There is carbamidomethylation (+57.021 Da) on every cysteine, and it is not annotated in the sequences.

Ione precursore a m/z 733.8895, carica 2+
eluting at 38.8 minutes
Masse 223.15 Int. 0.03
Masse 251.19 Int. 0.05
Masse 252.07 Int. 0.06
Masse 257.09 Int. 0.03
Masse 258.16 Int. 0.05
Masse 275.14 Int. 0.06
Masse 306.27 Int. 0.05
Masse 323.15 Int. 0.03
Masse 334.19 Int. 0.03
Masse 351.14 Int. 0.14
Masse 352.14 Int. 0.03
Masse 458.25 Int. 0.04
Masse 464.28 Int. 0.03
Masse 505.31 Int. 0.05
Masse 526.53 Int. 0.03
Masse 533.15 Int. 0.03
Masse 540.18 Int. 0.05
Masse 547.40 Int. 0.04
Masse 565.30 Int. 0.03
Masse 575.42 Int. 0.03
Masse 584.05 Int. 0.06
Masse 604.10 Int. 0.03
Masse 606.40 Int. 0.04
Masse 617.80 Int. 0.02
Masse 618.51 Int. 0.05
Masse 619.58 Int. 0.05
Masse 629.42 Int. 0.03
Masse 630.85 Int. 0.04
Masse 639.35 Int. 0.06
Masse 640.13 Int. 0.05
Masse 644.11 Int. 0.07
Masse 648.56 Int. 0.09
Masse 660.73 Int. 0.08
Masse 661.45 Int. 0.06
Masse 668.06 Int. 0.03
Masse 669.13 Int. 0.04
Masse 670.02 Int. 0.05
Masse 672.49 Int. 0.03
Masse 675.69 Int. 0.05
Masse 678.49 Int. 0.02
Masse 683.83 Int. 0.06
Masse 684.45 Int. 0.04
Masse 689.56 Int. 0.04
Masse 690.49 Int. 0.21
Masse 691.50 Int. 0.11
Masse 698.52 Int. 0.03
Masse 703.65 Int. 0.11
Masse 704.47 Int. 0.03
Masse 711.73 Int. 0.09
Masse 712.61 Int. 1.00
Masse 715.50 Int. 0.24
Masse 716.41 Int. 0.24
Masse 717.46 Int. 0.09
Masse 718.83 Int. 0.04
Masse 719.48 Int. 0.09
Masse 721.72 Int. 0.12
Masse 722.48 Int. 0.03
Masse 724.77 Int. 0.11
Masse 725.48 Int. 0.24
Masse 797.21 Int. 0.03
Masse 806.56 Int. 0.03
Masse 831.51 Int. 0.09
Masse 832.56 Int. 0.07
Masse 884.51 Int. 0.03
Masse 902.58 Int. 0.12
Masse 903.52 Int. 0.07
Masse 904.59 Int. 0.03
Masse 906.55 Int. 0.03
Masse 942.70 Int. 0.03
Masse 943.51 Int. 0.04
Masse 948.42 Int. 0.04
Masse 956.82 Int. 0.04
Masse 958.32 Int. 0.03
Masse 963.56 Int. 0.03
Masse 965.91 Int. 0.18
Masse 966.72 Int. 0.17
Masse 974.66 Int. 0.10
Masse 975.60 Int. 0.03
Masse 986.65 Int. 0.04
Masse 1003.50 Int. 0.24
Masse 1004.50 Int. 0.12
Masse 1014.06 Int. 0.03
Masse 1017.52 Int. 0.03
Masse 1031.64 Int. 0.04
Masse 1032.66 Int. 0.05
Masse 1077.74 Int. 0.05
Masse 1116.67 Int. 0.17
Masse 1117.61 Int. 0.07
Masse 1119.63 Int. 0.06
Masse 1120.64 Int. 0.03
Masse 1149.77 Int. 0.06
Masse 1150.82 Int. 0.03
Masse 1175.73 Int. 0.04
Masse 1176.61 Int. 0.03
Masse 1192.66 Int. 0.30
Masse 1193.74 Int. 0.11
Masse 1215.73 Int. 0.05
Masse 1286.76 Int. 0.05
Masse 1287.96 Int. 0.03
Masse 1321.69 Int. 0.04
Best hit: (carb)-HAVITAVARDDQK - 90%
PTMs: carbamylation on the N-terminus
Molecular formula: C61H103N21O21
Theoretical neutral mass: 1465.7637 Da
Share of listed intensity explained: 30%
Bonds covered: 10 of 12
Organism: Bacillus subtilis
Residues the ladder does not order: V7-A8, Q12-K13
Assignments: y2 (275.14) | y4 (505.31) | y5 (661.45) | y7 (831.51) | y8 (902.58) | y9 (1003.50) | y10 (1116.67) | y11 (1215.73) | y12 (1286.76) | b2 (252.07) | b3 (351.14) | b4 (464.28) | b5 (565.30) | b8 (806.56) | b10 (1077.74) | b11 (1192.66) | y2-NH3 (258.16) | y8-H2O (884.51) | b5-H2O (547.40) | b11-NH3 (1175.73) | a3 (323.15) | precursor-H2O++ (724.77) | b3 isotope (352.14) | y8 isotope (903.52) | y9 isotope (1004.50) | y10 isotope (1117.61) | b11-NH3 isotope (1176.61) | b11 isotope (1193.74)

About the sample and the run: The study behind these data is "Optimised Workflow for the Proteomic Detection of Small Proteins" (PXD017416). Sample species: Bacillus subtilis subsp. subtilis str. 168. Sample conditions: strain: 168 trp+; material: cells; extract: Lys-C digest; method: LTQ Orbitrap Elite, CID. Fragmentation type: CID. Low-resolution MS/MS; allow 0.5 m/z on fragment masses.